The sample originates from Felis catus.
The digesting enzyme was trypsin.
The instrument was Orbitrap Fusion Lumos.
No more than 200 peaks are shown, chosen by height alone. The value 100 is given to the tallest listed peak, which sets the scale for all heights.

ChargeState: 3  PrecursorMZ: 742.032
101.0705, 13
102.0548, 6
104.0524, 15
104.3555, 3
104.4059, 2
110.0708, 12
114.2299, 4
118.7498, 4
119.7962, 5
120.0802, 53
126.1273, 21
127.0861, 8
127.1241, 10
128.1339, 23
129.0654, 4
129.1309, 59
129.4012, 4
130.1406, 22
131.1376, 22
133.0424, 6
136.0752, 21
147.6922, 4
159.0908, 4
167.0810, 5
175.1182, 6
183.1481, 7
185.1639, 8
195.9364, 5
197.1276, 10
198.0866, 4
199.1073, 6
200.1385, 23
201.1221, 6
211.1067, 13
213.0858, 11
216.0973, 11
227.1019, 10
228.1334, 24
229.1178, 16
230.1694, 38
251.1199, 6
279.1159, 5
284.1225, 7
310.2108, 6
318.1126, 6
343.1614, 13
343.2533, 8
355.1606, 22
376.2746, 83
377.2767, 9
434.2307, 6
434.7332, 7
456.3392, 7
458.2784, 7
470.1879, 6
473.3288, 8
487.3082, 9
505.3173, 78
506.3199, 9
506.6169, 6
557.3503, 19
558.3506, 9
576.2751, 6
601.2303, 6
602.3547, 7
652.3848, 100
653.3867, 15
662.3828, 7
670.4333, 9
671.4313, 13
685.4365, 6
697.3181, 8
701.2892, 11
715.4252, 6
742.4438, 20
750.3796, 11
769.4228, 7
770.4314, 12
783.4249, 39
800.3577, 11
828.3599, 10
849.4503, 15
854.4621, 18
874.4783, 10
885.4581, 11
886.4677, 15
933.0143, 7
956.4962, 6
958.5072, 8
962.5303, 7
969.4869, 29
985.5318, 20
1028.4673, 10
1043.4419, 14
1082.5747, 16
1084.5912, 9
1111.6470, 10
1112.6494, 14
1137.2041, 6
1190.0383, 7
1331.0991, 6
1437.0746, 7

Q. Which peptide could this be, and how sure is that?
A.
  NLDPEQMSQVLDAMFEK[TMT6plex] - confident

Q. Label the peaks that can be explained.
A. 652.38 [y3]; 376.27 [y1]; 505.32 [y2]; 129.13 [reporter ion]; 120.08 [immonium F]; 783.42 [y4]; 230.17 [whole tag]; 969.49 [y6]; 228.13 [b2]; 128.13 [reporter ion]; 200.14 [a2]; 130.14 [reporter ion]; 355.16 [int(PEQ)]; 131.14 [reporter ion]; 126.13 [reporter ion]; 854.46 [y5]; 229.12 [int(LD)]; 1082.57 [y7]; 104.05 [immonium M]; 653.39 [y3+i]; 1043.44 [b9]; 211.11 [b2-17]; 343.16 [b3]; 101.07 [immonium Q]; 701.29 [int(PEQMSQ)]; 213.09 [int(DP)]; 800.36 [a7]; 216.10 [int(SQ)]; 828.36 [b7]; 227.10 [int(PE)]; 127.12 [reporter ion]; 506.32 [y2+i]; 487.31 [y2-18]; 377.28 [y1+i]; 697.32 [b6]; 199.11 [int(PE-28)]; 201.12 [int(LD-28)]; 470.19 [int(DPEQ)]; 102.05 [immonium E]; 251.12 [int(MF-28)]; 318.11 [int(DAM)]; 279.12 [int(MF)]; 198.09 [int(SQ-18)]

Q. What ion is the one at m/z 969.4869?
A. m/z 969.4869 is assigned as y6, that is, the last 6 residues (DAMFEK), charge 1+.

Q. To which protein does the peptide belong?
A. Cyclic nucleotide-binding domain-containing protein (PRKAR2B, A0ABI7XAI9), residues 357 to 373.

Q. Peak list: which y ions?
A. y1, y2, y3, y4, y5, y6 and y7.

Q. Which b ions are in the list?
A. b2, b3, b6, b7 and b9.